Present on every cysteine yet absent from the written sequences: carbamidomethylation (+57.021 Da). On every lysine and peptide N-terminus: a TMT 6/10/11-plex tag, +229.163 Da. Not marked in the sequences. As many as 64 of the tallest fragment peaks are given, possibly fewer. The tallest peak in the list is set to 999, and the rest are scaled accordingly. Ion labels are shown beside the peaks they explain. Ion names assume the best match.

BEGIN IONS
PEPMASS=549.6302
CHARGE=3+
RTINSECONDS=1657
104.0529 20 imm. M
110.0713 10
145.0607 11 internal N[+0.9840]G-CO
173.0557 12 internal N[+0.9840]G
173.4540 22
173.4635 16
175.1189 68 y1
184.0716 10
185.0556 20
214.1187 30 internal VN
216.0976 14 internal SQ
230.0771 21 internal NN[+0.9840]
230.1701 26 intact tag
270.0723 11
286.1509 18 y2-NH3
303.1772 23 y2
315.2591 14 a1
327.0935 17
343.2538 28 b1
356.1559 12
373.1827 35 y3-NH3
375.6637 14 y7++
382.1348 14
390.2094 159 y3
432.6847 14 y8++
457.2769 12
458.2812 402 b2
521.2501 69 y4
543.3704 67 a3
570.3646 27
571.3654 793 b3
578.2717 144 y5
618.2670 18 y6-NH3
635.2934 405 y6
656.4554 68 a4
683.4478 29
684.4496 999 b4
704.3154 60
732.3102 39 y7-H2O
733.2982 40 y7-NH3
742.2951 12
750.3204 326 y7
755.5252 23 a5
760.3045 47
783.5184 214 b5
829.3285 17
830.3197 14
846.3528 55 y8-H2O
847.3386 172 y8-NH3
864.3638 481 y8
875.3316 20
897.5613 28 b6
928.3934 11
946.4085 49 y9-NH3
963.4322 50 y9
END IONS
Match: IDILVNN[+0.9840]GGMSQR
Probability correct: 0.99
Close rivals: none close
Molecular formula: C66[13C]4H120N19[15N]O23S; Calculated monoisotopic mass: 1645.8660 Da; Intensity explained: 93%; Cleavages seen: 12 of 12; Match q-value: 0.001; Protein: Dehydrogenase/reductase SDR family member 7 (DHRS7, Q9Y394); Position in protein: 132-144; Residues the ladder does not order: none

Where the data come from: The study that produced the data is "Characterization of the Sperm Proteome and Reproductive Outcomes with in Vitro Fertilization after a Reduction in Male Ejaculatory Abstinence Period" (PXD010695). The sample comes from Homo sapiens. Digestion was done with trypsin. Mass spectrometer Orbitrap Fusion, fragmentation HCD.